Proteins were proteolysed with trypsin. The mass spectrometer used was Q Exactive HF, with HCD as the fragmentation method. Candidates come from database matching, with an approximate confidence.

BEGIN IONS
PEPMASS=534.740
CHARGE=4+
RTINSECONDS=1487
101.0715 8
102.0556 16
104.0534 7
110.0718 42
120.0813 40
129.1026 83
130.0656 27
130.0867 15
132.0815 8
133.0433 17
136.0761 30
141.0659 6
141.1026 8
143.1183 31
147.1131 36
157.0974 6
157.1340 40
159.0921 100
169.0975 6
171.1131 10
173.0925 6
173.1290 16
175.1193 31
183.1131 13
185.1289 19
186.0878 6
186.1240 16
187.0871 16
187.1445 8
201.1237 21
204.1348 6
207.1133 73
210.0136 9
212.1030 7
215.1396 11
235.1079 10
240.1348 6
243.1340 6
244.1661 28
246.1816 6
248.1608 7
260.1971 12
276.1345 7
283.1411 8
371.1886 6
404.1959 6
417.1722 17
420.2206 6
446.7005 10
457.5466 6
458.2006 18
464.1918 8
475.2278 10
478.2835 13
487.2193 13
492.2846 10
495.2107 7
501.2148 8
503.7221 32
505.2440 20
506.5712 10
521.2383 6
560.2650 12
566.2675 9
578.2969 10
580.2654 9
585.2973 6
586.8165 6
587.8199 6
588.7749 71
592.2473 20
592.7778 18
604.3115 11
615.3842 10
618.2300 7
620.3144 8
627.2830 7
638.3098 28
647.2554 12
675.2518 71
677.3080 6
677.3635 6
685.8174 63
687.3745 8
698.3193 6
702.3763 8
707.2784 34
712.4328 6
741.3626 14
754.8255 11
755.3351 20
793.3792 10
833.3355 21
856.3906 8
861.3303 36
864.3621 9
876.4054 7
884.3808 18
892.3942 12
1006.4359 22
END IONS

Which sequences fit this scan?
DRADC(cam)GWVGINK(cam)DQC(cam)ER [highly likely]

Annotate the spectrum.
| m/z | ion |
|---|---|
| 101.0715 | Imm-Q |
| 102.0556 | Imm-E |
| 133.0433 | Imm-C(cam) |
| 159.0921 | Imm-W |
| 175.1193 | y1 |
| 446.7005 | y6^2 |
| 458.2006 | b4 |
| 464.1918 | y3 |
| 495.2107 | y7-NH3^2 |
| 503.7221 | y7^2 |
| 560.2650 | y8^2 |
| 580.2654 | y9-NH3^2 |
| 588.7749 | y9^2 |
| 592.2473 | y4 |
| 618.2300 | b5 |
| 638.3098 | y10^2 |
| 647.2554 | a6 |
| 675.2518 | b6 |
| 707.2784 | y5 |
| 833.3355 | a7 |
| 861.3303 | b7 |
| 892.3942 | y6 |
| 1006.4359 | y7 |

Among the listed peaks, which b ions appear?
b4, b5, b6 and b7.

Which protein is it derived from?
Integumentary mucin C.1-like (LOC116298803, A0A6P8IC48, Actinia tenebrosa), residues 143 to 159.